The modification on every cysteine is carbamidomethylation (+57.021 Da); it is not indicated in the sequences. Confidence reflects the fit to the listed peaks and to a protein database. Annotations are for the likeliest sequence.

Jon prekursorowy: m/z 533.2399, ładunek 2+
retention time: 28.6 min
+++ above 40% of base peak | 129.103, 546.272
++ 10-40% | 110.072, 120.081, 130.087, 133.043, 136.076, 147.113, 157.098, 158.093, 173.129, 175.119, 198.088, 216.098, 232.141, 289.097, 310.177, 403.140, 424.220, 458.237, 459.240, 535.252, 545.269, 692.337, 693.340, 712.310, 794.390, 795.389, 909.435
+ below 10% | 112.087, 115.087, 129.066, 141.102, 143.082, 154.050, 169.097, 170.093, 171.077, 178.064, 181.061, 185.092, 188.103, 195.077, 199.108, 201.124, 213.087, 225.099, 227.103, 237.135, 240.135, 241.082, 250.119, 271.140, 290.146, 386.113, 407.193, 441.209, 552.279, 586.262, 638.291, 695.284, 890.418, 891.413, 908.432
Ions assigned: 147.113 y(1) +K, 310.177 y(2) +Y, 424.220 y(3) +N, 552.279 y(4) +Q, 712.310 y(5) +C, 241.082 b(2) +[-17.0265]-QE, 129.103 y(1)-H2O, 130.087 y(1)-NH3, 407.193 y(3)-NH3, 535.252 y(4)-NH3, 695.284 y(5)-NH3, 213.087 a(2), 133.043 imm. C(cam), 136.076 imm. Y
Match: [-17.0265]-QEICQNYK (prob. 0.99)
Formula: C45H68N12O16S | Monoisotopic mass: 1064.4597 Da | Precursor mass error: +5.2 ppm | Bonds covered: 6 of 7 | Precursor neutral mass: 1064.465 Da | Residues the ladder does not order: Q1-E2
Apparently also in the isolation window: GVNTFSPEGR/2 at m/z 532.26, with 157.098 b(2), 175.119 y(1), 232.141 y(2), 271.140 b(3), 458.237 y(4), 545.269 y(5), 692.337 y(6)

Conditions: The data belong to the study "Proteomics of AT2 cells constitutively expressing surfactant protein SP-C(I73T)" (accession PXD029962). Sampled organism(s): Mus musculus. Recorded for this sample: strain: C57BL/6J; material: isolated lung alveolar type 2 cells; genotype: wild type (WT/CreERT). The sample was digested using trypsin. The fragmentation method was HCD, and the measurements were made on Q Exactive HF.